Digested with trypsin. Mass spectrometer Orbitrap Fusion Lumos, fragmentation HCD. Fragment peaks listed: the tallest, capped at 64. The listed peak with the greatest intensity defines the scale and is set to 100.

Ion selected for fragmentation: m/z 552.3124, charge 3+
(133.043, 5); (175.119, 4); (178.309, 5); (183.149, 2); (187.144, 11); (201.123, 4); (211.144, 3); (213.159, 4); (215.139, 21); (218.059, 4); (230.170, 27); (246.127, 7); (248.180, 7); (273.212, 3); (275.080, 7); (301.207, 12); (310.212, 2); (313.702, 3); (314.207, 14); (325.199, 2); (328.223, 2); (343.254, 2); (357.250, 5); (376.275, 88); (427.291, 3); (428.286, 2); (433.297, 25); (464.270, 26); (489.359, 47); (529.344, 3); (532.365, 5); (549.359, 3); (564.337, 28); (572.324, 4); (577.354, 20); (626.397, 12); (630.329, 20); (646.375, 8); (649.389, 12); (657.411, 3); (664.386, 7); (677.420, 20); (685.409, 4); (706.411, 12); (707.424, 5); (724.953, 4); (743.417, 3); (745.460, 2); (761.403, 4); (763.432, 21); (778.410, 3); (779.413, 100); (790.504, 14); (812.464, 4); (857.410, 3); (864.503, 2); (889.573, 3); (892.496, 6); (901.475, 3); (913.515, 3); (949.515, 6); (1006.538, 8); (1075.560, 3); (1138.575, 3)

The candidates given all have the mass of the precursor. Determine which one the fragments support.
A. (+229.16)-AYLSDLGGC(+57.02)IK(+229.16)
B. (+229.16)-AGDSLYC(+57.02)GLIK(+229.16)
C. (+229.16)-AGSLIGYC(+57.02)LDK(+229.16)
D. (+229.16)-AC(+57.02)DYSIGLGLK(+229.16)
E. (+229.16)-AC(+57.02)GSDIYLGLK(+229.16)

A
Tally of matched b and y ions: 14 for A, 3 for B, 2 for C, 3 for D and 3 for E.

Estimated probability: 0.99
Explained peaks:
immonium C(cam): 133.043
int. LS: 201.123
int. GC(+57.02): 218.059
cleaved tag: 230.170
a1: 273.212
int. GGC(+57.02): 275.080
b1: 301.207
y3++: 325.199
y1: 376.275
b2: 464.270
y2: 489.359
a3: 549.359
b3: 577.354
b4-H2O: 646.375
y3: 649.389
b4: 664.386
y4: 706.411
b5-H2O: 761.403
y5: 763.432
b5: 779.413
a6: 864.503
b6: 892.496
b7: 949.515
b8: 1006.538